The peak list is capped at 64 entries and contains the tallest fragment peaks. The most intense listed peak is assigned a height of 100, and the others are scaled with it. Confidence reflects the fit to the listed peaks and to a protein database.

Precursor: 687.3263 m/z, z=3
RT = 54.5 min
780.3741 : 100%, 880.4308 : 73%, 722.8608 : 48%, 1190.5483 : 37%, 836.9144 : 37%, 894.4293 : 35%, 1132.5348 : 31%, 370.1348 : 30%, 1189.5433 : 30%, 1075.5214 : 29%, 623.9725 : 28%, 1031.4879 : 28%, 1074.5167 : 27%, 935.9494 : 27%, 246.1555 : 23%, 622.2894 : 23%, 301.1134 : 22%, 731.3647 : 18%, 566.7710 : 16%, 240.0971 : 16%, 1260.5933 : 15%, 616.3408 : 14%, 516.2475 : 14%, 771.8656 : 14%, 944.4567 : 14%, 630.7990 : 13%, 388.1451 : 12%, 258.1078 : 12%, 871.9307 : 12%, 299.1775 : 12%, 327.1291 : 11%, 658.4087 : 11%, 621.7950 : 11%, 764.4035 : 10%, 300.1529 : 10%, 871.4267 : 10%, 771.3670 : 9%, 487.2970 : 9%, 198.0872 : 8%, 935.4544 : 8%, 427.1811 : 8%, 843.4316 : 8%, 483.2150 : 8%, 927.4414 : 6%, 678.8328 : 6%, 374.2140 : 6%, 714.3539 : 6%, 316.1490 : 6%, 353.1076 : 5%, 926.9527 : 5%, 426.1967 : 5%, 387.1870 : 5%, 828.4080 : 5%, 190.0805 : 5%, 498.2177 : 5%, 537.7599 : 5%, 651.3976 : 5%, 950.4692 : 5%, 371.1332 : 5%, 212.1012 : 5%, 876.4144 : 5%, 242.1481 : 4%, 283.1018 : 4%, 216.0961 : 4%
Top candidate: (carb)-EQSLDALQTHYDELQAR (prob. 99%)
Mods: carbamylation on the N-terminus
Elemental formula: C86H134N26O33
Calculated mass: 2058.9607 Da
Intensity explained: 71%
Bond coverage: 14 of 16
Protein: Golgin subfamily A member 3 (GOLGA3, Q08378)
Protein's organism: Homo sapiens
Observed mass: 2058.957 Da
Stretches of unproven order: A6-L7, A16-R17
Ions assigned: 198.0872 (int QS-H2O), 216.0961 (int QS), 242.1481 (int LQ), 246.1555 (y(2)), 283.1018 (b(2)-H2O), 300.1529 (int LDA), 301.1134 (b(2)), 316.1490 (int SLD), 370.1348 (b(3)-H2O), 374.2140 (y(3)), 387.1870 (int SLDA), 388.1451 (b(3)), 483.2150 (b(4)-H2O), 487.2970 (y(4)), 516.2475 (y(8)^2), 566.7710 (y(9)^2), 616.3408 (y(5)), 621.7950 (y(10)-H2O^2), 622.2894 (y(10)-NH3^2), 630.7990 (y(10)^2), 678.8328 (y(11)-NH3^2), 722.8608 (y(12)^2), 731.3647 (y(6)), 771.3670 (y(13)-H2O^2), 771.8656 (y(13)-NH3^2), 780.3741 (y(13)^2), 828.4080 (y(14)-NH3^2), 836.9144 (y(14)^2), 871.4267 (y(15)-H2O^2), 871.9307 (y(15)-H2O^2 M+1), 876.4144 (y(7)-H2O), 880.4308 (y(15)^2), 894.4293 (y(7)), 935.4544 (y(16)-H2O^2), 935.9494 (y(16)-NH3^2), 944.4567 (y(16)^2), 1031.4879 (y(8)), 1132.5348 (y(9)), 1260.5933 (y(10))

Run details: This sample is of Homo sapiens origin. Sample details: strain: BT-474; material: cultured breast cancer cells; extract: full proteome, hydrophilic strong anion exchange fractionation; fraction: 20. The enzyme used for digestion was trypsin. The peptide ions were fragmented by HCD.